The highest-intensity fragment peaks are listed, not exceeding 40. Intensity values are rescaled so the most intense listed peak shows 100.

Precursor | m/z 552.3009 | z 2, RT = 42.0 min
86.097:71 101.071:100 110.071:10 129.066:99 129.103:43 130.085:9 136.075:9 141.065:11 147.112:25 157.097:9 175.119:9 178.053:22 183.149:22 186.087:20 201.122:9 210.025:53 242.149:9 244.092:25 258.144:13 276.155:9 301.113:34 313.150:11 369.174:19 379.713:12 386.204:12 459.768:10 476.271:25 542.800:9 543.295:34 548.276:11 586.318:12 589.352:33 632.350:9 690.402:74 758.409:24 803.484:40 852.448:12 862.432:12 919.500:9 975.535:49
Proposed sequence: GAGDLTLTVEK
Conf.: firm
PTMs: none; Precursor mass error: +0.2 ppm; Cleavages seen: 8 of 10; Protein: Iron-regulated protein (frpC, P73019); Location: 312-322; Protein's organism: Synechocystis sp.; Measured neutral mass: 1102.587 Da
What each peak is:
* 101.071 = a2
* 129.066 = b2
* 690.402 = y6
* 86.097 = Imm-L/I
* 975.535 = y9
* 129.103 = y1-H2O
* 803.484 = y7
* 301.113 = b4
* 543.295 = precursor-H2O++
* 589.352 = y5
* 476.271 = y4
* 147.112 = y1
* 244.092 = internal-AGD
* 186.087 = b3
* 258.144 = y2-H2O
* 276.155 = y2
* 201.122 = internal-TV
* 130.085 = y1-NH3

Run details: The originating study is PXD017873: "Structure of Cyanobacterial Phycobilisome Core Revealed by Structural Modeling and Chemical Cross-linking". The origin of the sample is Synechocystis sp. PCC 6803 substr. GT-S. Sample conditions: treatment: BS3 chemical cross-linking. The peptides result from digestion with trypsin. MS/MS acquired on Q Exactive HF.